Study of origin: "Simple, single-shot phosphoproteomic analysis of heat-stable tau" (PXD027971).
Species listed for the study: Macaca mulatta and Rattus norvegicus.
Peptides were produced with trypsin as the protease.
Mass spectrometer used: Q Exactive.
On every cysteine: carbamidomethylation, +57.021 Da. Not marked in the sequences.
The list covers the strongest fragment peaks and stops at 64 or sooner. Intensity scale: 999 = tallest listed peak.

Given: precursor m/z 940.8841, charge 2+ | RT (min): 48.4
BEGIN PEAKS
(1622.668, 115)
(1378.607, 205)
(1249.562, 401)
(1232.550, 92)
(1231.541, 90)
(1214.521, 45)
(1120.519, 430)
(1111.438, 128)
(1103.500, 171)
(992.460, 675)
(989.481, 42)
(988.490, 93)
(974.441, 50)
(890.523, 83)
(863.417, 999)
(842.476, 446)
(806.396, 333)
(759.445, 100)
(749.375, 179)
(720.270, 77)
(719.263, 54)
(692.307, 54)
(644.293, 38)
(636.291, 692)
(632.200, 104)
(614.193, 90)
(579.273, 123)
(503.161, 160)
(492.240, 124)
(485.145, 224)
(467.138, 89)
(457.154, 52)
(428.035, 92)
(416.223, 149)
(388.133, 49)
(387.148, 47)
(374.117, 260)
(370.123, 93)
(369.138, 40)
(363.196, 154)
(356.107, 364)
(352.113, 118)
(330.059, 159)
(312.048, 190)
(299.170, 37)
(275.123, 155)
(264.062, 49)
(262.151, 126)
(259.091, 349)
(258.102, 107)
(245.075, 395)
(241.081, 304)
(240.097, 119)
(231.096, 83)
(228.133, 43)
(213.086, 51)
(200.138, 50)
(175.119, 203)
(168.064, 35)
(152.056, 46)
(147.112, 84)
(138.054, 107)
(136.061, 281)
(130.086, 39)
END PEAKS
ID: EEDEEEQEGGLGSETSR
Match confidence: secure
Modifications: none
Elemental formula: C72H113N21O38
Calculated monoisotopic mass: 1879.7555 Da
Error: -1.0 ppm
Cleavages seen: 15 of 16
From protein: Craniofacial development protein 1 (Cfdp1, Q75UQ2)
Location: 86-102
Residues whose order the peaks leave open: none
Annotated peaks: y1 (175.119), internal-GGL (228.133), a2 (231.096), b2-H2O (241.081), internal-ED (245.075), b2 (259.091), y2 (262.151), b3-H2O (356.107), y3 (363.196), internal-EEQ-H2O (369.138), internal-EEE-H2O (370.123), b3 (374.117), internal-EEQ (387.148), internal-EEE (388.133), b4-H2O (485.145), y4 (492.240), b4 (503.161), y5 (579.273), b5-H2O (614.193), b5 (632.200), y6 (636.291), y7 (749.375), y8 (806.396), y9 (863.417), y10-H2O (974.441), y10 (992.460), y11-NH3 (1103.500), y11 (1120.519), y12-H2O (1231.541), y12-NH3 (1232.550), y12 (1249.562), y13 (1378.607), y15 (1622.668)